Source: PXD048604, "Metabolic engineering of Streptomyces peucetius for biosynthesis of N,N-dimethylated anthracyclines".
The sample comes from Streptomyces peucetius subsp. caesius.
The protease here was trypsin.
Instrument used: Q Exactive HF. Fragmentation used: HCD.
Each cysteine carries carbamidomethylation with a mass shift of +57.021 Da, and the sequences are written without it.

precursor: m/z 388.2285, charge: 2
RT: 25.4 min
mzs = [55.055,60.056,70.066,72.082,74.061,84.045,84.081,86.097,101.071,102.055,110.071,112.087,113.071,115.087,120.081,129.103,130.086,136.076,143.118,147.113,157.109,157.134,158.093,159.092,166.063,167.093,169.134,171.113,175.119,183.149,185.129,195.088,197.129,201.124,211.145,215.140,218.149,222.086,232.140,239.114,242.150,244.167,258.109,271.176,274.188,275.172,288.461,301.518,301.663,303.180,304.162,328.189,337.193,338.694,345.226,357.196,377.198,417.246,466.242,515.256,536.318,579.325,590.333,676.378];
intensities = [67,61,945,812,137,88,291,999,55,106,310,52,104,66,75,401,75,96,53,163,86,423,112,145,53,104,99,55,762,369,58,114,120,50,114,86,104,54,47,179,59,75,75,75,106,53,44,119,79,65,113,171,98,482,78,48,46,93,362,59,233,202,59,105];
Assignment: LPVYAGR - 95%
Intensity explained: 46%
Bonds covered: 5 of 6
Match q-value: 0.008
Stretches of unproven order: L1-P2
Ion assignments: y(1)+ at 175.119 | y(2)+ at 232.140 | y(3)+ at 303.180 | y(4)+ at 466.242 | b(2)+ at 211.145 | y(1)-H2O+ at 157.109 | y(1)-NH3+ at 158.093 | a(2)+ at 183.149 | int PV-CO at 169.134 | int PV at 197.129 | immonium P at 70.066 | immonium V at 72.082 | immonium L/I at 86.097 | immonium R-NH3 at 112.087 | immonium Y at 136.076